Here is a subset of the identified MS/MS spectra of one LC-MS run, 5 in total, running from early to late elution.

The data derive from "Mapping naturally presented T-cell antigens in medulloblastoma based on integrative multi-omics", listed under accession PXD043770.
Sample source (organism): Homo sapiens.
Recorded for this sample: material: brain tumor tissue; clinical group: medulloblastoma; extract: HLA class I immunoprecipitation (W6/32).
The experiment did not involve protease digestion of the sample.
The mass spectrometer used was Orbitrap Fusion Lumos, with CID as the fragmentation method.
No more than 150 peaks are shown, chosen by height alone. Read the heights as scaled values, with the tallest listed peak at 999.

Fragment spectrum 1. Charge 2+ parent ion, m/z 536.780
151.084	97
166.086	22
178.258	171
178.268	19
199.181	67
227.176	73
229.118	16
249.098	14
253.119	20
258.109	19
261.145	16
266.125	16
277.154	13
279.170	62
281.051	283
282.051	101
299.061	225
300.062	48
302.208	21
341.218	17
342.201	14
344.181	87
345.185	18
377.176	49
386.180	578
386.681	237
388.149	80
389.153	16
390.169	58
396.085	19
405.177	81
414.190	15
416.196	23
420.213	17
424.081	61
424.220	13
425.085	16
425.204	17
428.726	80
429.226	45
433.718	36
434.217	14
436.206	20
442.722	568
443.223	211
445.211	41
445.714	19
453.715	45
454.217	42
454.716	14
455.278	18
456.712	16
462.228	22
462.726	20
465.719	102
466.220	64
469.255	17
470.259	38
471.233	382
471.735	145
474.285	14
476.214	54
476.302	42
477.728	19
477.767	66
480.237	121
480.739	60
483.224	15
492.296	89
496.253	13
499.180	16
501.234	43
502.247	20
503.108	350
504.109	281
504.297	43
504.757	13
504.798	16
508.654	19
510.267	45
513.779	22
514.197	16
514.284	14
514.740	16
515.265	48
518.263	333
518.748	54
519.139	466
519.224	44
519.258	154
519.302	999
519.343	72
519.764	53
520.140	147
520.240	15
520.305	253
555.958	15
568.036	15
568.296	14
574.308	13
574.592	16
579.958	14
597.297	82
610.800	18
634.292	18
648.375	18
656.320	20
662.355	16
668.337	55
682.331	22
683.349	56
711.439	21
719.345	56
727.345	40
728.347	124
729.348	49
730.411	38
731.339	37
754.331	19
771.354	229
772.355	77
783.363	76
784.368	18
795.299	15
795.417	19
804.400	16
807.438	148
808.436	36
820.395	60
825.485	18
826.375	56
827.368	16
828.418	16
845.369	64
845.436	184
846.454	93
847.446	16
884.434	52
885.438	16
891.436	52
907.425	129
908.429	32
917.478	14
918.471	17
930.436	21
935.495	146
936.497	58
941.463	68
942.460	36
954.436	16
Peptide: HQRSFDIGI (99%)
Backbone bonds with an ion: 6 of 8
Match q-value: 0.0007
Species: Homo sapiens
Neutral mass: 1071.545 Da
Residues whose order the peaks leave open: R3-F5
Interpreted peaks:
mz,ion
249.098,b2-NH3
266.125,b2
302.208,y3
377.176,b6-H2O²⁺
386.180,b6²⁺
386.681,b6²⁺+i
433.718,b7-H2O²⁺
434.217,b7-H2O²⁺+i
442.722,b7²⁺
443.223,b7²⁺+i
462.228,b8-H2O²⁺
462.726,b8-H2O²⁺+i
471.233,b8²⁺
471.735,b8²⁺+i
656.320,b5
754.331,b6-NH3
771.354,b6
772.355,b6+i
807.438,y7
808.436,y7+i
884.434,b7
885.438,b7+i
917.478,y8-H2O
918.471,y8-NH3
935.495,y8
936.497,y8+i
941.463,b8
942.460,b8+i

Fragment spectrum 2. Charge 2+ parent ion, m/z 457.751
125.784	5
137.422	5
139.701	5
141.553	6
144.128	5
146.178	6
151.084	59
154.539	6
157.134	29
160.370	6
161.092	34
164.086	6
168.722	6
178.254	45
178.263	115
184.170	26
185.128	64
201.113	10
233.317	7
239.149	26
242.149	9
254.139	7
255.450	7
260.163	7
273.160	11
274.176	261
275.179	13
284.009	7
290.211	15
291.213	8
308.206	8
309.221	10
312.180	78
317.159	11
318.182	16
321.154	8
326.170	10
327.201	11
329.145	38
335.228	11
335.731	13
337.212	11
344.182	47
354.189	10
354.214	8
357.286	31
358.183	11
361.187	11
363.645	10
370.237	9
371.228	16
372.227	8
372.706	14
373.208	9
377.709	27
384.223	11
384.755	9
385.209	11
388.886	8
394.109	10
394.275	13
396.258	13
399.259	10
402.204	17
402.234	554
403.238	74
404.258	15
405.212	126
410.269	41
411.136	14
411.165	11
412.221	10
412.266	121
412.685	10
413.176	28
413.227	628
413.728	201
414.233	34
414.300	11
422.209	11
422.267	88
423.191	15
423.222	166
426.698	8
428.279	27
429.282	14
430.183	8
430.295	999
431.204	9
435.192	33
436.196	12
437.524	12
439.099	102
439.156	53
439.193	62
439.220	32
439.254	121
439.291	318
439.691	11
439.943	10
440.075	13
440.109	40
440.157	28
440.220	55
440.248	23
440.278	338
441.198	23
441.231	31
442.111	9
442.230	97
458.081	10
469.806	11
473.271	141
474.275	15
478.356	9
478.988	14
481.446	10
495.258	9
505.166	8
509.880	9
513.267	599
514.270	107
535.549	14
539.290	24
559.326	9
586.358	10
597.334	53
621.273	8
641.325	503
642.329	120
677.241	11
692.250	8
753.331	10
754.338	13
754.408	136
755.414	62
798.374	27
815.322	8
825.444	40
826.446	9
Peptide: AEQLAQIAA (98%)
Backbone bonds with an ion: 6 of 8
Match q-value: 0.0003
Species: Homo sapiens
Neutral mass: 913.487 Da
Residues whose order the peaks leave open: A1-Q3
Interpreted peaks:
mz,ion
161.092,y2
274.176,y3
275.179,y3+i
329.145,b3
384.223,y4-H2O
385.209,y4-NH3
402.234,y4
403.238,y4+i
414.233,a4
442.230,b4
473.271,y5
474.275,y5+i
495.258,b5-H2O
513.267,b5
514.270,b5+i
586.358,y6
641.325,b6
642.329,b6+i
754.408,b7
755.414,b7+i
825.444,b8
826.446,b8+i

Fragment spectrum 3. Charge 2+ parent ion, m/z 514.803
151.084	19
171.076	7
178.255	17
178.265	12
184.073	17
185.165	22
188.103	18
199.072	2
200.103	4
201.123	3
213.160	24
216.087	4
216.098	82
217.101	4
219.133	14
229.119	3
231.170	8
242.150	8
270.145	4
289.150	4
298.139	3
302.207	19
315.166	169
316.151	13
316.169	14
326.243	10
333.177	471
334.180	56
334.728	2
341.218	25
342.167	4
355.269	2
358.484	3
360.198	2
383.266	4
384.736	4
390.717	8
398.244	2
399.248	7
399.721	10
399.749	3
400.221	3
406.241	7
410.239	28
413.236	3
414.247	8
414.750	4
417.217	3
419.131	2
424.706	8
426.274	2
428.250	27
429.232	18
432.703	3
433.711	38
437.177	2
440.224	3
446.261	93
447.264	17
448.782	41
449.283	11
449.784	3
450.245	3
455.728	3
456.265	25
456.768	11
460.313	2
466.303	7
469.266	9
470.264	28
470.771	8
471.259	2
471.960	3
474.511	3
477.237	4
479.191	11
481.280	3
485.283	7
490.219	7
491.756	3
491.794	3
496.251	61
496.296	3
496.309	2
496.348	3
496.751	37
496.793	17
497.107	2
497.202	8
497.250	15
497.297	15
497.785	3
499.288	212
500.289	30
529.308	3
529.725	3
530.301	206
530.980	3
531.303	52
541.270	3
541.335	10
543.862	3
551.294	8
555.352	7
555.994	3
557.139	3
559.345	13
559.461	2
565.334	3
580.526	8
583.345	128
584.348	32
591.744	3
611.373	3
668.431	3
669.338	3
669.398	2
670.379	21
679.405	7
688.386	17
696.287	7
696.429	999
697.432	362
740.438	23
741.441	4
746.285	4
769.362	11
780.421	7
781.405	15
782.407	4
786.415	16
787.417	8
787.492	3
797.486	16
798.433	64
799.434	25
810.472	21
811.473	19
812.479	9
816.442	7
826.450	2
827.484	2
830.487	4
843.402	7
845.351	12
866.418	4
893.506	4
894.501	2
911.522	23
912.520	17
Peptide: VIQELINTV (99%)
Backbone bonds with an ion: 7 of 8
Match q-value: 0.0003
Neutral mass: 1027.591 Da
Residues whose order the peaks leave open: V1-I2
Interpreted peaks:
mz,ion
185.165,a2
188.103,int. NT-CO
201.123,y2-H2O
213.160,b2
216.098,int. NT
217.101,int. NT+i
219.133,y2
242.150,int. IQ
315.166,y3-H2O
316.151,y3-NH3
316.169,y3-H2O+i
333.177,y3
334.180,y3+i
341.218,b3
428.250,y4-H2O
429.232,y4-NH3
446.261,y4
447.264,y4+i
470.264,b4
541.335,y5-H2O
555.352,a5
559.345,y5
565.334,b5-H2O
583.345,b5
584.348,b5+i
668.431,a6
670.379,y6-H2O
679.405,b6-NH3
688.386,y6
696.429,b6
697.432,b6+i
798.433,y7-H2O
799.434,y7-H2O+i
810.472,b7
816.442,y7
893.506,b8-H2O
911.522,b8
912.520,b8+i
Apparently also in the isolation window: VLM(ox)GLPLAQA/2 at m/z 514.79, with y3 289.150, b3 360.198, b4 417.217, y5 499.288, b5 530.301, b7 740.438, b8 811.473

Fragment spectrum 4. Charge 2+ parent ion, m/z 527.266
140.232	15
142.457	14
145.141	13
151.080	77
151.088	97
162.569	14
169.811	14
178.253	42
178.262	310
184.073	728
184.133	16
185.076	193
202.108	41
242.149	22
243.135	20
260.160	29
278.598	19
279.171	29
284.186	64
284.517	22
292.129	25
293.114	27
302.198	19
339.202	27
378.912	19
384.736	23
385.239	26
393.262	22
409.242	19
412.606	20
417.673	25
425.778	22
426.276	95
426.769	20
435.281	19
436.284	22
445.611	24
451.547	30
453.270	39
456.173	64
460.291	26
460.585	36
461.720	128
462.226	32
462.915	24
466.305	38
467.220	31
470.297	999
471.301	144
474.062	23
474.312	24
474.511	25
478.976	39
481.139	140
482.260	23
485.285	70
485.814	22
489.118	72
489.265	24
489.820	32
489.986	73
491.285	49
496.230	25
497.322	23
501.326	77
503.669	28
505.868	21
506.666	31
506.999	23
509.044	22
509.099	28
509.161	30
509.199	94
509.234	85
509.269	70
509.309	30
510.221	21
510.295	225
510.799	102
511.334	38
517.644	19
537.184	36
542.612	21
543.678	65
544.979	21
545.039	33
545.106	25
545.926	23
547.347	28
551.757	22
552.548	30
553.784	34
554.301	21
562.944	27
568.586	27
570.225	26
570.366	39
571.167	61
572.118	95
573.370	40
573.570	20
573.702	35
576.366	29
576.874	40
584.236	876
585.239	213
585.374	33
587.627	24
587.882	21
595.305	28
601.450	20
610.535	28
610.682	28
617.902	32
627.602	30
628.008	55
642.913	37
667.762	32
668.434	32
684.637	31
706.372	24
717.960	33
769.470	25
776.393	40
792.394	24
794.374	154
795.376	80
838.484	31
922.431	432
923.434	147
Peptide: YEYQPLQI (95%)
Backbone bonds with an ion: 5 of 7
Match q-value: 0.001
Species: Homo sapiens
Neutral mass: 1052.517 Da
Residues whose order the peaks leave open: Y1-E2, P5-L6
Interpreted peaks:
mz,ion
242.149,y2-H2O
243.135,y2-NH3
260.160,y2
293.114,b2
339.202,int. QPL
453.270,y4-NH3
456.173,b3
470.297,y4
471.301,y4+i
584.236,b4
585.239,b4+i
794.374,b6
795.376,b6+i
922.431,b7
923.434,b7+i

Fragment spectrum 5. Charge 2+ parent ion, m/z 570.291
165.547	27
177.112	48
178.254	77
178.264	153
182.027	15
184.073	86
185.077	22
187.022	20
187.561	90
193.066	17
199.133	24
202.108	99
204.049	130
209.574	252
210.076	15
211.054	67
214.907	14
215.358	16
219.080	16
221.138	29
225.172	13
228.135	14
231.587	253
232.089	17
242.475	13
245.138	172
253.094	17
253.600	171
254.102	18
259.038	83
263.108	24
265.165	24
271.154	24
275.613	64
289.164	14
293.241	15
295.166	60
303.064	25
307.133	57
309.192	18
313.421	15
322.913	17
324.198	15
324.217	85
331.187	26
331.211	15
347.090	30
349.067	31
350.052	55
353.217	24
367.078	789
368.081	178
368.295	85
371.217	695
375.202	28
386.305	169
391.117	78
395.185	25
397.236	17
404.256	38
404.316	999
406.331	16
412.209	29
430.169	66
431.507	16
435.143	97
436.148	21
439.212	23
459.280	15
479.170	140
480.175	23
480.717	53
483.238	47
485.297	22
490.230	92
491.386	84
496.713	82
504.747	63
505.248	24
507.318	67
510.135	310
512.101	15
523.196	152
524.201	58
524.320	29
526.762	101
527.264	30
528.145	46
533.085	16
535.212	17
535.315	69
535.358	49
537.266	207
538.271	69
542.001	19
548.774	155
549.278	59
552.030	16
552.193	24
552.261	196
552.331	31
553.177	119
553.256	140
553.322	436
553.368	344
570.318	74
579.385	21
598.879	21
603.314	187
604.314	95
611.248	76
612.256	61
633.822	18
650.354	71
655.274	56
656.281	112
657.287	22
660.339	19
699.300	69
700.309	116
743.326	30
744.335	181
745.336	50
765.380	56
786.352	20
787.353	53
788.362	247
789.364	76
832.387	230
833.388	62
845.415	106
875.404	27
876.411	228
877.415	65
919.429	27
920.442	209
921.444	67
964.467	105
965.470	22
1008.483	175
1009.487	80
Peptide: NLFDLGGQYL (90%)
Backbone bonds with an ion: 7 of 9
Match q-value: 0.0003
Species: Homo sapiens
Neutral mass: 1138.567 Da
Residues whose order the peaks leave open: N1-L2, G7-Q8
Interpreted peaks:
mz,ion
228.135,b2
295.166,y2
375.202,b3
490.230,b4
537.266,y5
538.271,y5+i
603.314,b5
604.314,b5+i
650.354,y6
660.339,b6
765.380,y7
845.415,b8
1008.483,b9
1009.487,b9+i